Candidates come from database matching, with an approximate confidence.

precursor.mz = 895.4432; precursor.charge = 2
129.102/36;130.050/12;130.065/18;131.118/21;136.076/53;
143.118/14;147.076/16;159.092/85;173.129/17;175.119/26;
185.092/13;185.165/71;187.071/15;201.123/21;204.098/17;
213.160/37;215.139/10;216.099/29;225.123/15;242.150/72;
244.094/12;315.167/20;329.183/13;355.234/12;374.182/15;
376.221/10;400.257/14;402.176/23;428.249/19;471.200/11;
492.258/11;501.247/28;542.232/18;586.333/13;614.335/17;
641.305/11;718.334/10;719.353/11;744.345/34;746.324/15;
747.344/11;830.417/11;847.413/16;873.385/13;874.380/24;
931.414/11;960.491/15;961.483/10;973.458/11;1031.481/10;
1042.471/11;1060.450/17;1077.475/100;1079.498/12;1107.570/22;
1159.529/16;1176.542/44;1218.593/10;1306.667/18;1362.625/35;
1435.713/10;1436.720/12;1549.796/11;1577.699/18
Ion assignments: y1 +Q (147.076), y2 +G (204.098), y7 (744.345), y8 +E (873.385), y10 +GF (1077.475), y11 +V (1176.542), y12 +W (1362.625), b2 +VL (213.160), b5 +SGA (428.249), b6 +W (614.335), y1-NH3 (130.050), y2-NH3 (187.071), y10-NH3 (1060.450), a2 (185.165), a5 (400.257), a6 (586.333), internal-LS-CO (173.129), internal-LS (201.123), internal-SGA (216.099), internal-LSGA (329.183), internal-SGAW (402.176), internal-GFEH (471.200), imm W (159.092)
Peptide matches:
  VLSGAWVGFEHAGFQGQ, confident
Matched intensity: 48%
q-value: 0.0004
Source protein: Beta-crystallin A4 (CRYBA4, P53673)
Location: 49-65
Measured neutral mass: 1788.872 Da
Order not fixed by the main ion series: V1-L2, S3-A5, G8-F9, H11-Q15

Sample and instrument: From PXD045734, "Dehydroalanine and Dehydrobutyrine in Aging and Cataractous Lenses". This one is from Homo sapiens. Recorded for this sample: material: lens fiber cells; extract: urea-insoluble fraction; lens region: inner nucleus. For digestion, trypsin was used. Recorded with HCD fragmentation (instrument: Q Exactive).